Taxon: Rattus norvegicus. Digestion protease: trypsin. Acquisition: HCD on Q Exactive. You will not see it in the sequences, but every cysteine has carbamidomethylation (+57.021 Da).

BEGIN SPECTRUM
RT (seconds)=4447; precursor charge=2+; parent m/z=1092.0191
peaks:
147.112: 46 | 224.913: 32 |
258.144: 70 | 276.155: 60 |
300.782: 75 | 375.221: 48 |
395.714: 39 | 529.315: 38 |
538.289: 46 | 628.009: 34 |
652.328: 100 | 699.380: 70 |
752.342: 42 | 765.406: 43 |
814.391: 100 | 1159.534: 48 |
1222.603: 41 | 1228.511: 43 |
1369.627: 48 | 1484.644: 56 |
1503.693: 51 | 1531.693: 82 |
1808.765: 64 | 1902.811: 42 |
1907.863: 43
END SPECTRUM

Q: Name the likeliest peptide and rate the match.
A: KLRGEDDESECVINYVEK [99%]

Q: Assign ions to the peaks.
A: 147.112 y1 +K, 276.155 y2 +E, 375.221 y3 +V, 538.289 y4 +Y, 652.328 y5 +N, 765.406 y6 +I, 1369.627 y11, 1484.644 y12 +D, 699.380 b6, 814.391 b7 +D, 1159.534 b10 +ESE, 1531.693 b13 +CVI, 1907.863 b16 +NYV, 258.144 y2-18

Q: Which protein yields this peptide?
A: Cytosolic 10-formyltetrahydrofolate dehydrogenase (Aldh1l1, P28037), residues 394 to 411.

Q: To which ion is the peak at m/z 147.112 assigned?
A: The ion y1 gives the peak at m/z 147.112; it corresponds to the last residue (K), charge 1+.

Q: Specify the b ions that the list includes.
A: b6, b7, b10, b13 and b16.

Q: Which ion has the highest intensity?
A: At m/z 814.391 the ion is b7, which denotes the first 7 residues (KLRGEDD), charge 1+.